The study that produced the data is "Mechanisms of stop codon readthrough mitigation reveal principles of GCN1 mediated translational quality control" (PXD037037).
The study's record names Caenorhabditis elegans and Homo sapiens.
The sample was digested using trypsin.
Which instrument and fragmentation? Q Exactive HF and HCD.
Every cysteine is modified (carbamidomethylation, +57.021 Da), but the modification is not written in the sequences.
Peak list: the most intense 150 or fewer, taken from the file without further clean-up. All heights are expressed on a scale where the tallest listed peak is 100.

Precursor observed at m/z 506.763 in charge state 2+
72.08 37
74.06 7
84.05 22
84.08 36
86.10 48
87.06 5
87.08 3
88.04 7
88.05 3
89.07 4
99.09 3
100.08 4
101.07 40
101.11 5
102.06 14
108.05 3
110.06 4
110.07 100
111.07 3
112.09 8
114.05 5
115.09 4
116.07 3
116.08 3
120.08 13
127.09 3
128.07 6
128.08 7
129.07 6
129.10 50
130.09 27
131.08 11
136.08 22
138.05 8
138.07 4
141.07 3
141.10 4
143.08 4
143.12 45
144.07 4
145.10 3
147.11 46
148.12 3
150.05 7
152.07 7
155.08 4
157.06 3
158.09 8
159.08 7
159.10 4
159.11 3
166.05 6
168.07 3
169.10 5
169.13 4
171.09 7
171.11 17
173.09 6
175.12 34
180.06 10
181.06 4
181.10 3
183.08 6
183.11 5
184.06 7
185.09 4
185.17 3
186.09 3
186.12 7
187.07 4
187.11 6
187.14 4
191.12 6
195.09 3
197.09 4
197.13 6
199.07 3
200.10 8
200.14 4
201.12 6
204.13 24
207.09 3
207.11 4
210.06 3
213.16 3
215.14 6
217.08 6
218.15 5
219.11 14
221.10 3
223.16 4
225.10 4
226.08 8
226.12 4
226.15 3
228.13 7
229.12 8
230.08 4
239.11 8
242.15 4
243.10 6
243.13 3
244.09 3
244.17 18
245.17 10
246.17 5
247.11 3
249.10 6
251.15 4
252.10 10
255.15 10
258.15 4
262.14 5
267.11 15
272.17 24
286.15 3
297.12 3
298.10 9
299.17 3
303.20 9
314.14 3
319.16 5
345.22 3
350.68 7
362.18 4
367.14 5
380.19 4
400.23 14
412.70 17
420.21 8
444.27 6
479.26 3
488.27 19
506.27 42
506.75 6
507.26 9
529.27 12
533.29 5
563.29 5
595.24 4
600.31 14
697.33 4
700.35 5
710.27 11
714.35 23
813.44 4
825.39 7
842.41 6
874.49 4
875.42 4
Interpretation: GLQNAEQPR
Est. probability: 0.99
Next best: -
PTMs: none; Molecular formula: C41H69N15O15; Matched intensity: 27%; Bond coverage: 7 of 8; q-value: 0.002; Neutral mass: 1011.511 Da
Annotated peaks: 86.10 imm L/I | 143.12 a2 | 101.07 imm Q | 175.12 y1 | 272.17 y2 | 714.35 y6 | 84.05 imm E-H2O | 412.70 y7-H2O(2+) | 171.11 b2 | 600.31 y5 | 400.23 y3 | 102.06 imm E | 529.27 y4 | 255.15 y2-NH3 | 112.09 imm R-NH3 | 158.09 y1-NH3 | 825.39 y7-NH3 | 842.41 y7 | 87.06 imm N | 697.33 y6-NH3 | 299.17 b3